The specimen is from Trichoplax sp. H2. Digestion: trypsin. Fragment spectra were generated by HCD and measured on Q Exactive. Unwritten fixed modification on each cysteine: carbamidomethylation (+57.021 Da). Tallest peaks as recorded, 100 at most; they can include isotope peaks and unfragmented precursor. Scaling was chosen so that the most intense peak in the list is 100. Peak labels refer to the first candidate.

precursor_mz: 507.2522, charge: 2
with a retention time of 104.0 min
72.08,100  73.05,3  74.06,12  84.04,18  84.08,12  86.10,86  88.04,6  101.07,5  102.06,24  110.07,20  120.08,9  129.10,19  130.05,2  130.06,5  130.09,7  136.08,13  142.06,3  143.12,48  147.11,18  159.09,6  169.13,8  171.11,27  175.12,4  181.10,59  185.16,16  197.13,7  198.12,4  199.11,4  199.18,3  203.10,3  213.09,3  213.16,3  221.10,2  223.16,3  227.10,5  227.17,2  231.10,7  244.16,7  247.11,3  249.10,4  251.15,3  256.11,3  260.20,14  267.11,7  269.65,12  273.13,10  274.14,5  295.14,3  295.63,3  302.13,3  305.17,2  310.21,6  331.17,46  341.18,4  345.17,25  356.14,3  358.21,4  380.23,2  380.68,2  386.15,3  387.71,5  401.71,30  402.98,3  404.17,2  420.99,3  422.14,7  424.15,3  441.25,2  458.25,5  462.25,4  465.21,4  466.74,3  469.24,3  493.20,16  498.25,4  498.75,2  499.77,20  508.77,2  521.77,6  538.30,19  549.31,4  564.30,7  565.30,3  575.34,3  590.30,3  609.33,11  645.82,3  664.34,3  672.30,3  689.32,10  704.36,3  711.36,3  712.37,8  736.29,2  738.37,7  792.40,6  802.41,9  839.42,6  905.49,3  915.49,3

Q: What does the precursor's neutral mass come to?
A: Using (m/z − 1.00728) × 2, the mass is 1012.490 Da.

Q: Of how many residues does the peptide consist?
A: The peptide is 8 residues long.

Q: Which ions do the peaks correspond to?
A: 147.11 = y1 +K, 260.20 = y2 +I, 462.25 = y4 +SD, 575.34 = y5 +L, 129.10 = y1-H2O, 130.09 = y1-NH3, 704.36 = y6-H2O, 422.14 = b3-NH3, 736.29 = b6-H2O, 101.07 = a1, 498.25 = p-H2O^2, 84.04 = imm. Q-NH3, 84.08 = imm. K-NH3, 86.10 = imm. L/I, 88.04 = imm. D, 136.08 = imm. Y, 498.75 = p-H2O^2+i

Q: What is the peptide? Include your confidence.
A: QYM[Oxidation]LSDIK (98%)

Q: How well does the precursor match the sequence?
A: Since the calculated m/z is 507.2522, the error works out to -0.1 ppm.

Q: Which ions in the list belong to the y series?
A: y1, y2, y4 and y5.

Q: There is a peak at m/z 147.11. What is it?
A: The ion y1 gives the peak at m/z 147.11; it corresponds to the last residue (K), charge 1+.